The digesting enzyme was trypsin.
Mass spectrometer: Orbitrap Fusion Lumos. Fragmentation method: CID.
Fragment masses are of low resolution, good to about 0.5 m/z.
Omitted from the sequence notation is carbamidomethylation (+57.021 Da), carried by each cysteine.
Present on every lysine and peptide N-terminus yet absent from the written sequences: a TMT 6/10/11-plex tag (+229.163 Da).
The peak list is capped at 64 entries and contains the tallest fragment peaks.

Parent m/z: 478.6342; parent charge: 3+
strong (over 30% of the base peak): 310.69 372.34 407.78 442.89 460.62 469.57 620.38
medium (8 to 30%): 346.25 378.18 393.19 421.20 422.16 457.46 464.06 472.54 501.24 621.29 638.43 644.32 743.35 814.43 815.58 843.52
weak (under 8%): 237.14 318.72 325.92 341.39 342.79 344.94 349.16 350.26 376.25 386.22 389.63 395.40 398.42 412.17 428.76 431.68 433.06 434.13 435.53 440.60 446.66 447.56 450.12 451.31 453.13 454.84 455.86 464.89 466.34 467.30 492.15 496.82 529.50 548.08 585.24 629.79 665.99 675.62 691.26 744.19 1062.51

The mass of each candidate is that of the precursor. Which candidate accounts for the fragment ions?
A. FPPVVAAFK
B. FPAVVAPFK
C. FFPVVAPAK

B. Matching b and y ions: 2 for A, 10 for B and 5 for C.

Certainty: high, 98%
Ions assigned: y3^2 at 310.69; y4^2 at 346.25; a1 at 349.16; b5^2 at 372.34; y1 at 376.25; b6^2 at 407.78; y3 at 620.38; y3 M+1 at 621.29; b4 at 644.32; y4 at 691.26; b5 at 743.35; b5 M+1 at 744.19; b6 at 814.43; b6 M+1 at 815.58